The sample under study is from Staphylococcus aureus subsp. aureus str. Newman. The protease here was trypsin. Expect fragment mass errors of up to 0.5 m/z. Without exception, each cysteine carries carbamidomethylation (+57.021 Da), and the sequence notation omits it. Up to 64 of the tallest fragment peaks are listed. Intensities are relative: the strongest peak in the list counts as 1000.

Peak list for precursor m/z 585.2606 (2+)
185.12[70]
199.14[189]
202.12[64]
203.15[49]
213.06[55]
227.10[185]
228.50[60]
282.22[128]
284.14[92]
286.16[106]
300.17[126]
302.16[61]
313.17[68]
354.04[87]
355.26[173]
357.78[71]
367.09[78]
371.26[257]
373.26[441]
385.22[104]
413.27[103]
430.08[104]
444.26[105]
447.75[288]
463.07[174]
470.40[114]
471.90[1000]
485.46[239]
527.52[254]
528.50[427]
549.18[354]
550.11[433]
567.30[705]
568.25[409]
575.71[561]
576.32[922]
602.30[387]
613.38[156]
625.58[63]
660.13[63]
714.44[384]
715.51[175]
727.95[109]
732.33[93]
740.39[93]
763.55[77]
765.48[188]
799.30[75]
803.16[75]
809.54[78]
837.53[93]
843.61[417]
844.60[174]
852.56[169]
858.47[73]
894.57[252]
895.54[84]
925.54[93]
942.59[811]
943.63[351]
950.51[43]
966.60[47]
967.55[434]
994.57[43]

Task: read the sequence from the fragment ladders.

Precursor: m/z 585.2606; charge: 2+; neutral mass: 1168.507 Da.

y ions in order from the C-terminus, measured from water plus a proton (19.018):
y2 313.17: +294.15 = a gap that could be F + F, or F + M(+15.99), or M + Y, or M(+15.99) + M(+15.99)
y3 444.26: +131.09 = M
y5 602.30: +158.04 = a gap that could be A + S, or G + T
y6 765.48: +163.18 = Y
y7 852.56: +87.08 = S
y8 967.55: +114.99 = D
The last y ion falls 201.96 short of MH+, which corresponds to a gap that could be A + M, or D + S, or T + T

What the steps support is [201.96]DSY[158.04]M[294.15]; they leave the rest open.

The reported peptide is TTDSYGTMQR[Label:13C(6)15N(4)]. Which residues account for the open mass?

TT weighs 202.095, for the gap of 201.96.
GT weighs 158.069, for the gap of 158.04.
QR[Label:13C(6)15N(4)] weighs 294.168, for the gap of 294.15.
Total: 1168.506 Da calculated, 1168.507 Da from the precursor.

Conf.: 99%
Fragment matches: 576.32 -> prec-H2O++ | 967.55 -> y8 | 602.30 -> y5 | 765.48 -> y6 | 852.56 -> y7 | 300.17 -> b3-H2O | 444.26 -> y3 | 313.17 -> y2 | 950.51 -> y8-NH3